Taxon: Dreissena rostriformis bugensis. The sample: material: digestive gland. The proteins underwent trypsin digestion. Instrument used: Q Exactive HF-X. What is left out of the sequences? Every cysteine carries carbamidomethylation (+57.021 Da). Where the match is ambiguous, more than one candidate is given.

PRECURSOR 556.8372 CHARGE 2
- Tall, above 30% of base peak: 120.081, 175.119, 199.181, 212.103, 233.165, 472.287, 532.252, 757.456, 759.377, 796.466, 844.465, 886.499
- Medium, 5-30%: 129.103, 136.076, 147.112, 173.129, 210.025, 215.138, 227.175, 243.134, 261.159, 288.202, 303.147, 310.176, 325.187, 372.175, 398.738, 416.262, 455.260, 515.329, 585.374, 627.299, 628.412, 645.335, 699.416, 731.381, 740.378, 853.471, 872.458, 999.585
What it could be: {"ILEELVQLR": "firm"}
Modified residues: none
Elemental formula: C50H89N13O15
Calculated mass: 1111.6601 Da
Intensity explained: 37%
Bond coverage: 8 of 8
Source protein: Peptidase M3A/M3B catalytic domain-containing protein (DPMN_137529, A0A9D4G236)
Residues whose order the peaks leave open: none
Annotation:
175.119  y1+
199.181  a2+
227.175  b2+
288.202  y2+
372.175  int(LEE)
416.262  y3+
515.329  y4+
628.412  y5+
757.456  y6+
886.499  y7+
999.585  y8+